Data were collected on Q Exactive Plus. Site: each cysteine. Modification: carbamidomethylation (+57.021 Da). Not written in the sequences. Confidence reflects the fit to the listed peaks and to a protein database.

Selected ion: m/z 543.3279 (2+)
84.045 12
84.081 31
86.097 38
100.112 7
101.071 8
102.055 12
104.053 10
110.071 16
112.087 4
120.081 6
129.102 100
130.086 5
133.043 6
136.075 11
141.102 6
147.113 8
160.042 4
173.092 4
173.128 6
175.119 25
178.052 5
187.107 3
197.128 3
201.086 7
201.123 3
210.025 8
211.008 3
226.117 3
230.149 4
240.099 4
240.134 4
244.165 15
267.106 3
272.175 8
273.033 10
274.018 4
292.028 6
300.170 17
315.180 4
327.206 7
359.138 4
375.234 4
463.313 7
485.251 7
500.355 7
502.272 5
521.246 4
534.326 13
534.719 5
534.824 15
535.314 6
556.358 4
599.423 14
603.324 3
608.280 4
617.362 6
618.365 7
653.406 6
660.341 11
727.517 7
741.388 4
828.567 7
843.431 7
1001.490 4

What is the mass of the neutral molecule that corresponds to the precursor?
1084.641 Da, calculated as (m/z − 1.00728) × 2.

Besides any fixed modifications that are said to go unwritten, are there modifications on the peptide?
No.

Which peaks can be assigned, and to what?
175.119 is y1 | 500.355 is y4 | 599.423 is y5 | 727.517 is y6 | 828.567 is y7 | 463.313 is y8^2 | 359.138 is b3 | 133.043 is a1 | 534.326 is prec-H2O^2 | 327.206 is internal-PTK | 84.081 is imm(K-NH3) | 86.097 is imm(L/I) | 112.087 is imm(R-NH3) | 534.824 is prec-H2O^2 isotope

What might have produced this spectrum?
CPTKVVLLR 0.99